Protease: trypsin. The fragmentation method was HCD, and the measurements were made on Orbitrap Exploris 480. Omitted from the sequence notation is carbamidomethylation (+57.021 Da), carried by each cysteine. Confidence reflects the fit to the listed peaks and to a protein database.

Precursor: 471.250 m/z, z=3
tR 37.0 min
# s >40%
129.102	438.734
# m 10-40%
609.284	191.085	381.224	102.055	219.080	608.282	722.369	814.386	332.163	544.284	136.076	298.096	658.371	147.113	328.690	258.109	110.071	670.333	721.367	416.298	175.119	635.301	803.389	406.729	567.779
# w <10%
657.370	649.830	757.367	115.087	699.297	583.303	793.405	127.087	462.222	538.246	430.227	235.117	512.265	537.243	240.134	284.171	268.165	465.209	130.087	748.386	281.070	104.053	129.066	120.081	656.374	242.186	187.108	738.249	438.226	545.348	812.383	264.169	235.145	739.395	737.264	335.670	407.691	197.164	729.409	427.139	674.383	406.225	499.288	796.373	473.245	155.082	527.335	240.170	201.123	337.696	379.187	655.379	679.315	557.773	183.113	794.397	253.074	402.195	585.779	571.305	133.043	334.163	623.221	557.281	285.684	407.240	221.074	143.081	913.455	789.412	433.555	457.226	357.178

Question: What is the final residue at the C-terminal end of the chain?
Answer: The residue is lysine (K).

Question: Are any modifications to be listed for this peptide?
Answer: Negative.

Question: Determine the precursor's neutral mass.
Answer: 1410.728 Da, found by subtracting 1.00728 from the m/z and multiplying the difference by 3.

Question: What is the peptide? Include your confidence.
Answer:
  IKAGEVGSSAMPHK, 99%

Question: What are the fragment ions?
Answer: 102.055 [imm(E)]; 104.053 [imm(M)]; 110.071 [imm(H)]; 129.102 [y1-H2O]; 130.087 [y1-NH3]; 147.113 [y1]; 242.186 [b2]; 284.171 [y2]; 335.670 [y6^2+]; 379.187 [y7^2+]; 381.224 [y3]; 433.555 [y13^3+]; 457.226 [y9^2+]; 499.288 [b5]; 512.265 [y4]; 583.303 [y5]; 585.779 [y12^2+]; 649.830 [y13^2+]; 655.379 [b7]; 670.333 [y6]; 757.367 [y7]; 796.373 [y8-H2O]; 814.386 [y8]; 913.455 [y9]
Probably co-isolated: M[+15.9949]AIANTM[+15.9949]R [z=2] - 175.119 [y1]; 219.080 [b2]; 332.163 [b3]; 537.243 [y4]; 608.282 [y5]; 721.367 [y6]